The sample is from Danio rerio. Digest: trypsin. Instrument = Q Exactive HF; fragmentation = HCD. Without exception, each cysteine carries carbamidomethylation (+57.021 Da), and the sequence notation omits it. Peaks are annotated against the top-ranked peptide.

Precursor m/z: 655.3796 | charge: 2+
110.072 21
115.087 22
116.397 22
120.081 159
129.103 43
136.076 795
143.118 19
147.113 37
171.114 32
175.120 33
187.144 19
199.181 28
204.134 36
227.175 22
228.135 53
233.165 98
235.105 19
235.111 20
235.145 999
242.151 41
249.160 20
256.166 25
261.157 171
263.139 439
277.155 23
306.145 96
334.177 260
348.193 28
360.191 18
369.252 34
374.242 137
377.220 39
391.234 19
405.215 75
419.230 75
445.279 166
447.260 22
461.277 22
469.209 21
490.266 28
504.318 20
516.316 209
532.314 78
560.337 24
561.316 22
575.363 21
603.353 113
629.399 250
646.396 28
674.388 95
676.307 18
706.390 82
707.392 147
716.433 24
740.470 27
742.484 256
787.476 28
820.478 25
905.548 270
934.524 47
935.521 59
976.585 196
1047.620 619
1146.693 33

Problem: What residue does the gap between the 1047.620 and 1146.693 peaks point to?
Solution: The spacing of 99.073 matches valine (V), whose residue mass is 99.068.

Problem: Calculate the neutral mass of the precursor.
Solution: Using (m/z − 1.00728) × 2, the mass is 1308.745 Da.

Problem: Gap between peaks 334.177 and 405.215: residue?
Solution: Subtraction gives 71.038, which matches the residue mass of alanine (A) (71.037).

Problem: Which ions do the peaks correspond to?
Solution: 147.113 y1 | 204.134 y2 | 261.157 y3 | 374.242 y4 | 445.279 y5 | 516.316 y6 | 629.399 y7 | 742.484 y8 | 905.548 y9 | 976.585 y10 | 1047.620 y11 | 1146.693 y12 | 263.139 b2 | 334.177 b3 | 405.215 b4 | 129.103 y1-H2O | 235.145 a2 | 377.220 a4 | 143.118 int. VA-CO | 171.114 int. VA | 199.181 int. LL-CO | 227.175 int. LL | 228.135 int. LGG | 242.151 int. VAA | 249.160 int. YL-CO | 256.166 int. LAA | 277.155 int. YL | 306.145 int. AAY | 348.193 int. AYL | 369.252 int. LLAA | 419.230 int. AAYL | 461.277 int. AYLL | 136.076 immonium Y

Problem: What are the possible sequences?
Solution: YVAAYLLAALGGK
Conf.: 99%
Alternative assignments: none found

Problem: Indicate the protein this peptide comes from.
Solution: Large ribosomal subunit protein P2 (rplp2b, A7E2K4), residues 3 to 15.